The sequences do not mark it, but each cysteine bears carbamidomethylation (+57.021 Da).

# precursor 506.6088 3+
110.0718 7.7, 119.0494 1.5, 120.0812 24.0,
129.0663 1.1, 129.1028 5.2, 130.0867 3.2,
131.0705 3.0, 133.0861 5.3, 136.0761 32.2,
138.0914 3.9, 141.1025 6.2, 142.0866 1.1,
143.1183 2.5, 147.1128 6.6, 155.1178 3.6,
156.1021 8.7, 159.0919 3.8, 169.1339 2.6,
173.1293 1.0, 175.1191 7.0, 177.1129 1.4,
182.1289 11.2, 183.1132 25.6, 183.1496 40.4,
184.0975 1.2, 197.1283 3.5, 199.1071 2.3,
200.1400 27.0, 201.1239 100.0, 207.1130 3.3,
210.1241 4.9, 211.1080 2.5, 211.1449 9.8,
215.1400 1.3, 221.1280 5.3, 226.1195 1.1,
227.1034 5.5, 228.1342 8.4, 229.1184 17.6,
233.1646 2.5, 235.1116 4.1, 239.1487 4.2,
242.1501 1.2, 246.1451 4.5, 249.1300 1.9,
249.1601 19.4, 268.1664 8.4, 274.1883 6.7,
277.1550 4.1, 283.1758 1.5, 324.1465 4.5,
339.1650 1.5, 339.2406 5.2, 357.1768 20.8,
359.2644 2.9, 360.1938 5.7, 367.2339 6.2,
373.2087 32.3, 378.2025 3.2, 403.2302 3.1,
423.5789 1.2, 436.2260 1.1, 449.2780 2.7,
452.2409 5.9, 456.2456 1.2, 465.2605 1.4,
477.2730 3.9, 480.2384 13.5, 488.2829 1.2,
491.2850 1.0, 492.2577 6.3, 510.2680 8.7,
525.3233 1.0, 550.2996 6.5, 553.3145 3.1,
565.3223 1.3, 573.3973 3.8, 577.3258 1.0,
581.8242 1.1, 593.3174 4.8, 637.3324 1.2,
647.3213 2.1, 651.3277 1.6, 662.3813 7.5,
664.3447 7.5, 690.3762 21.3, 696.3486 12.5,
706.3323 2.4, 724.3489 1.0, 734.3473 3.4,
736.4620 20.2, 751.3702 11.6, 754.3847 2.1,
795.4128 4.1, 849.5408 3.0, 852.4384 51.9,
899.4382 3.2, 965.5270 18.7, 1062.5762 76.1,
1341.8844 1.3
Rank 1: DIQVPIGVWHPEK
Confidence: high, 99%
Alternative assignments: none found
Modified residues: none
Formula: C71H108N18O19
Theoretical neutral mass: 1516.8038 Da
Precursor error: +0.5 ppm
Intensity explained: 62%
Cleavages seen: 10 of 12
Precursor neutral mass: 1516.805 Da
Marked peaks: 201.1239 is a2, 1062.5762 is y9, 852.4384 is y7, 183.1496 is int PI-28, 373.2087 is y3, 200.1400 is int QV-28, 690.3762 is int PIGVWH, 357.1768 is b3, 965.5270 is y8, 229.1184 is b2, 480.2384 is int GVWH, 696.3486 is y5, 211.1449 is int PI, 510.2680 is y4, 228.1342 is int QV, 268.1664 is int PIG, 110.0718 is imm(H), 147.1128 is y1, 492.2577 is y4-18, 367.2339 is int VPIG, 227.1034 is int PE, 129.1028 is y1-18, 324.1465 is int WH, 795.4128 is y6, 159.0919 is imm(W), 197.1283 is int VP, 130.0867 is y1-17, 553.3145 is int PIGVW, 169.1339 is int VP-28, 211.1080 is b2-18, 199.1071 is int PE-28, 339.1650 is b3-18, 242.1501 is int IQ, 456.2456 is b4

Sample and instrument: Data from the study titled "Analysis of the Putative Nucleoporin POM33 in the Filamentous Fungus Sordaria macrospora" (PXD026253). Source species: Sordaria macrospora. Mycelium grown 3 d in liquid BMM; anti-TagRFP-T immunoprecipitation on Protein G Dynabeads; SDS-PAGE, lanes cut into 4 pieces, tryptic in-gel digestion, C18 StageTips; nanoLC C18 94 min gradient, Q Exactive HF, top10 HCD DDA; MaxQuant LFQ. Sample conditions: material: mycelium; medium: biomalt maize medium (BMM), liquid; time: 3 days growth; extract: anti-TagRFP-T pulldown, in-gel tryptic digest. The digesting enzyme was trypsin. Instrument | Q Exactive HF. The software merged each recognised isotope cluster into one peak at charge 1.